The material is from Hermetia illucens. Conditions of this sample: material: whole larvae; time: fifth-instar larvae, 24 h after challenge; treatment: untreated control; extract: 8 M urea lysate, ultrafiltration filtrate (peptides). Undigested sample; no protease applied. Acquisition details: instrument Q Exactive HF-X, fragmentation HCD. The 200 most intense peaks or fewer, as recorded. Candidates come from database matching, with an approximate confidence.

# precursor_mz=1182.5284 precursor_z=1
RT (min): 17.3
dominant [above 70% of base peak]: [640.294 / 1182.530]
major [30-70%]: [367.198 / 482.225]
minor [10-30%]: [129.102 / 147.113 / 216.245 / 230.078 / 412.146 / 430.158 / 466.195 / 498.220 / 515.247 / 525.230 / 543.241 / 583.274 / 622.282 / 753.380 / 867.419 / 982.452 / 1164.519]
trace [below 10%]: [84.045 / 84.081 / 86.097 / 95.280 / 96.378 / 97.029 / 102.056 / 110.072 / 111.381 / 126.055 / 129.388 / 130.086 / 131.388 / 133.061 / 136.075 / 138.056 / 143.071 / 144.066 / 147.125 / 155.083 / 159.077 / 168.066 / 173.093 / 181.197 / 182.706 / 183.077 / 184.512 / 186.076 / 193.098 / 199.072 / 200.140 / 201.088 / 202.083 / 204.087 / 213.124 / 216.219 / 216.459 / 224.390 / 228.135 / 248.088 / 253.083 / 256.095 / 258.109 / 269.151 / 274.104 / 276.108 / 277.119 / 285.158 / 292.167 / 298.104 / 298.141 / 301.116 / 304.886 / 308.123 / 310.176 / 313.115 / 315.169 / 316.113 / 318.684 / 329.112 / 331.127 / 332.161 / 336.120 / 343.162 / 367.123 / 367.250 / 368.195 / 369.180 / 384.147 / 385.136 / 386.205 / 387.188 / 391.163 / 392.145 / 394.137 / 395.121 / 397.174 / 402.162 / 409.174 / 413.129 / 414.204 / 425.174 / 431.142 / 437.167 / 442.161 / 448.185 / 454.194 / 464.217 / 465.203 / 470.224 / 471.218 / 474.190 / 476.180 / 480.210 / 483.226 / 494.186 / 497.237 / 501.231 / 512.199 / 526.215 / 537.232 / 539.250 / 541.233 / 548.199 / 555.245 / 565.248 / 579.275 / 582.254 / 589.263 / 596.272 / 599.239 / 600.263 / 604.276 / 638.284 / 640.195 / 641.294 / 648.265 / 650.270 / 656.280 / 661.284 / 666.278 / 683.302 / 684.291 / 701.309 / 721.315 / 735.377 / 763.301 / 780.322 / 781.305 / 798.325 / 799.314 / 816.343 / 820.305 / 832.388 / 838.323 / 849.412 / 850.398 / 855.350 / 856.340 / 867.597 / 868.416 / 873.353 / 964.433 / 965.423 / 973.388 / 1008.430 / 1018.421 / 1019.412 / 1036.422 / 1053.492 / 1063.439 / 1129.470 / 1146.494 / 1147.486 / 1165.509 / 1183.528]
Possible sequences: {"EADNIGTDGYK": "99%"}
Modifications: none | Chemical formula: C49H75N13O21 | Monoisotopic mass: 1181.5200 Da | Error: +0.9 ppm | Intensity explained: 67% | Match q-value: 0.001 | Source protein: Uncharacterized protein (HERILL_LOCUS6160, A0A7R8UMF6) | Species: Hermetia illucens
Peak labels: 84.045 immonium E-H2O, 84.081 immonium K-NH3, 86.097 immonium L/I, 102.056 a1, 129.102 y1-H2O, 136.075 immonium Y, 147.113 y1, 159.077 internal GT, 173.093 a2, 200.140 internal NI-CO, 201.088 b2, 202.083 internal DN-CO, 228.135 internal NI, 230.078 internal DN, 256.095 internal GTD-H2O, 274.104 internal GTD, 285.158 internal NIG, 292.167 y2-H2O, 301.116 internal ADN, 310.176 y2, 316.113 b3, 331.127 internal GTDG, 336.120 internal DGY, 343.162 internal DNI, 367.198 y3, 386.205 internal NIGT, 387.188 internal IGTD, 402.162 a4, 430.158 b4, 437.167 internal TDGY, 464.217 y4-H2O, 482.225 y4, 483.226 y4 isotope, 515.247 a5, 525.230 b5-H2O, 526.215 b5-NH3, 543.241 b5, 582.254 b6-H2O, 583.274 y5, 600.263 b6, 622.282 y6-H2O, 640.294 y6, 641.294 y6 isotope, 683.302 b7-H2O, 684.291 b7-NH3, 701.309 b7, 735.377 y7-H2O, 753.380 y7, 798.325 b8-H2O, 799.314 b8-NH3, 816.343 b8, 849.412 y8-H2O, 850.398 y8-NH3, 855.350 b9-H2O, 856.340 b9-NH3, 867.419 y8, 868.416 y8 isotope, 873.353 b9, 964.433 y9-H2O, 965.423 y9-NH3, 982.452 y9, 1008.430 a10, 1018.421 b10-H2O, 1036.422 b10, 1053.492 y10, 1164.519 precursor-H2O, 1182.530 precursor, 1183.528 precursor isotope